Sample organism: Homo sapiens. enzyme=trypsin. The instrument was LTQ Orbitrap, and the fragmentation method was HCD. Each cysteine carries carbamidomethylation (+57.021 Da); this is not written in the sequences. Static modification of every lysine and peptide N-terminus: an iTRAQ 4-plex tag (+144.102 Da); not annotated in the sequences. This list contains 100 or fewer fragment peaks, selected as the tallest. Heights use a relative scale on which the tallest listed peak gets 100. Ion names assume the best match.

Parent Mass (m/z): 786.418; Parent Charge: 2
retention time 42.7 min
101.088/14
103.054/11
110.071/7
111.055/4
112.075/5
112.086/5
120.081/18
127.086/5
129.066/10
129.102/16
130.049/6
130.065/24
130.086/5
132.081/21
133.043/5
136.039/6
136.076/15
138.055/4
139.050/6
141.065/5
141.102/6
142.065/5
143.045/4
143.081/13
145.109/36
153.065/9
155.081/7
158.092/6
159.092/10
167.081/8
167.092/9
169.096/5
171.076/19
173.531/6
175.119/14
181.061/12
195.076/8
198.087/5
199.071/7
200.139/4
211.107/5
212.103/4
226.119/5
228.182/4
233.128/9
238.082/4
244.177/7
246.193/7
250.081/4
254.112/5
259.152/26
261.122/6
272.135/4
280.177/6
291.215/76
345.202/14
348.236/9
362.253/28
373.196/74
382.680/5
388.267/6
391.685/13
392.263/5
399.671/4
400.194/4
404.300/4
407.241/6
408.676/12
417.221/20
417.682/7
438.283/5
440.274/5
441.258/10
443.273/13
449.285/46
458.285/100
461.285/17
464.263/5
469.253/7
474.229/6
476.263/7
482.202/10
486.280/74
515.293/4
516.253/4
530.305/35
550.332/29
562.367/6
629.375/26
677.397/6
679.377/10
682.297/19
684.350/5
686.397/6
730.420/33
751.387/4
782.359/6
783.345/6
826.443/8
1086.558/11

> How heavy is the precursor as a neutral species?
1570.821 Da; that is (m/z − 1.00728) times 2.

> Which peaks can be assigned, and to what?
291.215 (y1+ +K), 362.253 (y2+ +A), 449.285 (y3+ +S), 550.332 (y4+ +T), 679.377 (y5+ +E), 826.443 (y6+ +F), 1086.558 (y8+ +PY), 259.152 (b1+ +N), 373.196 (b2+ +N), 486.280 (b3+ +I), 469.253 (b3-NH3+), 345.202 (a2+), 458.285 (a3+), 233.128 (int. PY-CO), 261.122 (int. PY), 120.081 (imm F), 136.076 (imm Y), 145.109 (tag ion)

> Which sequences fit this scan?
NNIPYFETSAK (confident, 99%)

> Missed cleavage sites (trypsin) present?
None were missed.

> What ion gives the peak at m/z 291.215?
mz=291.215; ion=y1+; description=the last residue (K), charge 1+

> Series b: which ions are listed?
b1, b2 and b3.